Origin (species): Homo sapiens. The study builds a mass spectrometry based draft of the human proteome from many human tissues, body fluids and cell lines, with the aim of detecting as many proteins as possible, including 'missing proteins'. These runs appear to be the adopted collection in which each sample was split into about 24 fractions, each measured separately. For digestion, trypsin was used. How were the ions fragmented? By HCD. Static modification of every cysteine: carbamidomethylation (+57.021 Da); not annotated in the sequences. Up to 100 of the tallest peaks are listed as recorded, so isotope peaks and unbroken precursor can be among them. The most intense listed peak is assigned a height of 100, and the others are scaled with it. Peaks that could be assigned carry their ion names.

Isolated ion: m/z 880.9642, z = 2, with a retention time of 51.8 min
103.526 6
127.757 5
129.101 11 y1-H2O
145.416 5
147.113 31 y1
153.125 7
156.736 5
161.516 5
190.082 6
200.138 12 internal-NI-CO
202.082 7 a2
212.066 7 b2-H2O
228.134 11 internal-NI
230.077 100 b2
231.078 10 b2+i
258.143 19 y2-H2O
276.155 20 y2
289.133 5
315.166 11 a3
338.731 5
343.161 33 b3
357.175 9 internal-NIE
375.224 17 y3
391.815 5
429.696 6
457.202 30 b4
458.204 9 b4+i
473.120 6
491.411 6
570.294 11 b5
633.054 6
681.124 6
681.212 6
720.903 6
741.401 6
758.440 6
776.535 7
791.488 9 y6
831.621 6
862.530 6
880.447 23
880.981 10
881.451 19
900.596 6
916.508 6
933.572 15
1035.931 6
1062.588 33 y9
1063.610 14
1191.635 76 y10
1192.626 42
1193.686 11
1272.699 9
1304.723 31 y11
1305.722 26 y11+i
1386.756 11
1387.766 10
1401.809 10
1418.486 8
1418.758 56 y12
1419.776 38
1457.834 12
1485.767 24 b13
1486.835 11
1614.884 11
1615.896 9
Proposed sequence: DNINIEEAARFLVEK
Reliability: very high
Runners-up: none
Elemental formula: C77H125N21O26 | Matched intensity: 60% | Bond coverage: 9 of 14 | Organism: Homo sapiens | Neutral mass: 1759.914 Da | Stretches of unproven order: D1-N2, E7-A9, R10-L12